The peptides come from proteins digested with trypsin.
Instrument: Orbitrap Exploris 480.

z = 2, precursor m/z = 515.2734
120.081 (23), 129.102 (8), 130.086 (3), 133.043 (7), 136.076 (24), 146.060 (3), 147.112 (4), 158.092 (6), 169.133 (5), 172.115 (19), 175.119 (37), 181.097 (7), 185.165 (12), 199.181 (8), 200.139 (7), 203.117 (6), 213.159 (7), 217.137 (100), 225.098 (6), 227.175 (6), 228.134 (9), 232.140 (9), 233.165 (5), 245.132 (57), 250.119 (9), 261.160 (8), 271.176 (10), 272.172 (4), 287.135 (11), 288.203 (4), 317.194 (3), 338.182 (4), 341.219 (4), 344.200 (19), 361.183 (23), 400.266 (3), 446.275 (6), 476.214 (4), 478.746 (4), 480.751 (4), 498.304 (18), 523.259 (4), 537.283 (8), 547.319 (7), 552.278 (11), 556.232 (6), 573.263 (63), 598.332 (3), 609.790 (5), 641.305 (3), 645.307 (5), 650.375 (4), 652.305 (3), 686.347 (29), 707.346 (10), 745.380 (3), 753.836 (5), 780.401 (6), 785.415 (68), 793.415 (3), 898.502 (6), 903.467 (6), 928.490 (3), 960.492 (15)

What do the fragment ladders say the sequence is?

The precursor ion (m/z 515.2734, charge 2+) has a neutral mass of 1028.532 Da.

y-ion series, C-terminus onward, starting at 19.018 (water plus a proton):
y1 175.119: +156.101 = R
y2 232.140: +57.021 = G
y3 361.183: +129.043 = E
y4 476.214: +115.031 = D
y5 573.263: +97.049 = P
y6 686.347: +113.084 = L/I
y7 785.415: +99.068 = V
y8 898.502: +113.087 = L/I
From: last y ion; to: whole peptide (MH+); difference: 131.04 = M

From a start of one proton (1.007), the b ions read from the N-terminal end:
b2 245.132: +244.125 = a gap that could be F + P, or L/I + M
b3 344.200: +99.068 = V

It matches MIVLPDEGR, which is 1028.532 Da by calculation. These steps cannot tell L from I.

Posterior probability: 0.99
Peak assignments:
y1 +R: 175.119
y2 +G: 232.140
y3 +E: 361.183
y4 +D: 476.214
y5 +P: 573.263
y5(2+): 287.135
y6 +L: 686.347
y7 +V: 785.415
y8 +I: 898.502
b2 +MI: 245.132
b3 +V: 344.200
y1-NH3: 158.092
y5-NH3: 556.232
b7-H2O: 780.401
a2: 217.137
IV-CO internal: 185.165
IV internal: 213.159